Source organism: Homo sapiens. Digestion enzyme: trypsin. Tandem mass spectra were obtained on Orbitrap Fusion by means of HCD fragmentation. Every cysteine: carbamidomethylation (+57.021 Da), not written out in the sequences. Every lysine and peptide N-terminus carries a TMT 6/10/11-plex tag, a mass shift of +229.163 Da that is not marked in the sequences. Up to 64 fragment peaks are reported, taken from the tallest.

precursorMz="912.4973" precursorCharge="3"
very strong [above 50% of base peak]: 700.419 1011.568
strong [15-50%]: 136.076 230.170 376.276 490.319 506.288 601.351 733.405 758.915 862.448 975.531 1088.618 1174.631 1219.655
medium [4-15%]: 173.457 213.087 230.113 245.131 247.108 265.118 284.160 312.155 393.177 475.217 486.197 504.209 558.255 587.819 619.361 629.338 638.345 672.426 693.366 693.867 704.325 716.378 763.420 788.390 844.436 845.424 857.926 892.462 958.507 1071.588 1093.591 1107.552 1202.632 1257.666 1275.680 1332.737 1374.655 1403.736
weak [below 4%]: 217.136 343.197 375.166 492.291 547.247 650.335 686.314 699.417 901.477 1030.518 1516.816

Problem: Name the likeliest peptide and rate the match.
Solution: {"TVGNVPDVYTQIMLLENENK": "99%"}

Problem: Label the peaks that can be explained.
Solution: y_1 = 376.276; y_2 = 490.319; y_3 = 619.361; y_4 = 733.405; y_5 = 862.448; y_6 = 975.531; y_7 = 1088.618; y_8 = 1219.655; y_9 = 1332.737; b_4 = 601.351; b_5 = 700.419; b_8 = 1011.568; b_9 = 1174.631; b_10 = 1275.680; b_11 = 1403.736; b_12 = 1516.816; y_4-NH3 = 716.378; y_5-H2O = 844.436; y_5-NH3 = 845.424; y_6-NH3 = 958.507; y_7-NH3 = 1071.588; y_8-NH3 = 1202.632; b_10-H2O = 1257.666; a_5 = 672.426; PD internal = 213.087; IM-CO internal = 217.136; TQ internal = 230.113; IM internal = 245.131; YT-H2O internal = 247.108; YT internal = 265.118; VPD internal = 312.155; TQI internal = 343.197; YTQ-H2O internal = 375.166; YTQ internal = 393.177; PDVY internal = 475.217; PDVYTQ internal = 704.325; immonium Y = 136.076; whole tag = 230.170

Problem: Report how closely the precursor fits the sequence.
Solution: Calc. m/z 912.4945, error +3.1 ppm.

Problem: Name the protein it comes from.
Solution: Sperm-associated antigen 16 protein (SPAG16, Q8N0X2), residues 146 to 165.